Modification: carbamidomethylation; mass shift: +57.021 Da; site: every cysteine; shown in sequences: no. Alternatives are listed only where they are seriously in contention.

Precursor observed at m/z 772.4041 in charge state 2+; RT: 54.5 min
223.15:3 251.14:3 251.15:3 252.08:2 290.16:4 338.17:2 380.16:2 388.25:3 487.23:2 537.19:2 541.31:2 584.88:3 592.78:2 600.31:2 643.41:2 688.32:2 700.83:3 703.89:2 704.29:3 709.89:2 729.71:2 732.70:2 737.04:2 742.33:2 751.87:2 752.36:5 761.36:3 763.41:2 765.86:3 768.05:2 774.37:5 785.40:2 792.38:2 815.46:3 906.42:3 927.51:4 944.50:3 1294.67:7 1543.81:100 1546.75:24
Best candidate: HISVYEGDAALLAGK - very likely, 90%
Modified residues: none; Error: -6.8 ppm; Explained intensity: 54%; Bond coverage: 6 of 14; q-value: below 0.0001; Organism: Flavobacterium johnsoniae
Annotated peaks:
  1543.81 parent
  388.25 y4
  944.50 y10
  251.15 b2
  815.46 y9
  763.41 parent-H2O^2
  600.31 b5
  643.41 y7
  703.89 y14^2

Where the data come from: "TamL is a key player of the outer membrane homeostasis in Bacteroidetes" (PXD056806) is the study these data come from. The sample was sourced from Flavobacterium johnsoniae. Digestion protease: trypsin. Note that the instrument was timsTOF Pro.